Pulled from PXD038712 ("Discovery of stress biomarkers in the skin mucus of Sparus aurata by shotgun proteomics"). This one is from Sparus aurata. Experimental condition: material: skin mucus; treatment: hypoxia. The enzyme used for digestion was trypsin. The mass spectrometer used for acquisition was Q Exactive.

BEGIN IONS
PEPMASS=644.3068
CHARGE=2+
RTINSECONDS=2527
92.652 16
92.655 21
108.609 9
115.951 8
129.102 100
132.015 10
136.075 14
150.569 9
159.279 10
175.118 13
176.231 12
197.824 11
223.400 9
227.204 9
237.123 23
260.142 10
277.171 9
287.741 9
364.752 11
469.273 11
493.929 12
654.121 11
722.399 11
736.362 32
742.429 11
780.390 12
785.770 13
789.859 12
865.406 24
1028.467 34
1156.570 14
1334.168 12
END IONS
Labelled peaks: {"y8": 1028.467, "y6": 736.362, "y7": 865.406, "y9": 1156.570, "Imm-Y": 136.075, "y1": 175.118, "b2": 260.142}
What it could be:
1. MKYETELSMR	99%
Modified residues: none; Theoretical neutral mass: 1286.5999 Da; Backbone bonds with an ion: 5 of 9; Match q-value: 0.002; Source protein: Keratin 99 (LOC115581206, A0A671TU92); Protein positions: 254-263; Organism: Sparus aurata; Precursor neutral mass: 1286.599 Da; Residues whose order the peaks leave open: T5-M9